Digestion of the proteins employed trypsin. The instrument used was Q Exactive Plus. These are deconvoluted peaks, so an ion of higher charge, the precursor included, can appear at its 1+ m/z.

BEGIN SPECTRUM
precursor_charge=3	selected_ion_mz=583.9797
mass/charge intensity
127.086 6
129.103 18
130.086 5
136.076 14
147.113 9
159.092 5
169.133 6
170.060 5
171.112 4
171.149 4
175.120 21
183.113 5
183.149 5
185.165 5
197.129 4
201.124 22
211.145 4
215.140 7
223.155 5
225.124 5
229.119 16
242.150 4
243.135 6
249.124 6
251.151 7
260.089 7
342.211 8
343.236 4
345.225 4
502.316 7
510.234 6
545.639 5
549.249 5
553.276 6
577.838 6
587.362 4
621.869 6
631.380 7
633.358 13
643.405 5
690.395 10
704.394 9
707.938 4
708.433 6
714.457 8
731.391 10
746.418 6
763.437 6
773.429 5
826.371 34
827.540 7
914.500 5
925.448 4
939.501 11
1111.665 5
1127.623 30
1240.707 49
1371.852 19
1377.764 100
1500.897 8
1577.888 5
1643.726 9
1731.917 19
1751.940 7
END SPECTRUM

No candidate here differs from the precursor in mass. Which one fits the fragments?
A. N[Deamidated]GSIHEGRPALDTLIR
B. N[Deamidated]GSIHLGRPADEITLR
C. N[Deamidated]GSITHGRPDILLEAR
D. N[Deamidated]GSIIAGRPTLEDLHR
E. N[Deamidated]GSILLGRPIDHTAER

It is B, N[Deamidated]GSIHLGRPADEITLR.

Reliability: probable
Peak annotations:
175.120: y1
260.089: b3
510.234: b5
545.639: y15(3+)
631.380: y5
914.500: y8
1127.623: y10
1240.707: y11
1377.764: y12
1577.888: y14